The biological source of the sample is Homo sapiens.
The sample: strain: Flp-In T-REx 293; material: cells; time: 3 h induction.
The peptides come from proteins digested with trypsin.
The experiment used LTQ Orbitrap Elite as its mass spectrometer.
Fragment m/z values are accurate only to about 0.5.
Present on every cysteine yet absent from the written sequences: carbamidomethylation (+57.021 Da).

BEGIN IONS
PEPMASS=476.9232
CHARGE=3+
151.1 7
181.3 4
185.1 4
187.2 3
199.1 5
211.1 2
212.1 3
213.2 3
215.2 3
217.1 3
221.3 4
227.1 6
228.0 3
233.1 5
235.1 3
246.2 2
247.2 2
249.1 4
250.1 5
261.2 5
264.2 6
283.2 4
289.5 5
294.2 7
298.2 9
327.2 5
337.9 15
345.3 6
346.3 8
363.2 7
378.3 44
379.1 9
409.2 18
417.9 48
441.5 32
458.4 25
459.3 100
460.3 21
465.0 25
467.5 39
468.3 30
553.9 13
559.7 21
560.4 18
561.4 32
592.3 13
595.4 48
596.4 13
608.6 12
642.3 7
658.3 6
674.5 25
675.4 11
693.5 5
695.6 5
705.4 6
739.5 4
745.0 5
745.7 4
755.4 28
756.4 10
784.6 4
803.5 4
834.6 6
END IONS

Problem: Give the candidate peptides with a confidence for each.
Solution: K[Label:2H(4)]DAELLCWDLR[Label:13C(6)], probability 0.99

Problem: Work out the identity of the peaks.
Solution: 181.3 [y1]; 294.2 [y2]; 409.2 [y3]; 595.4 [y4]; 298.2 [y4++]; 755.4 [y5]; 378.3 [y5++]; 561.4 [b5]; 674.5 [b6]; 337.9 [b6++]; 834.6 [b7]; 417.9 [b7++]; 596.4 [y4 iso1]; 675.4 [b6 iso1]; 756.4 [y5 iso1]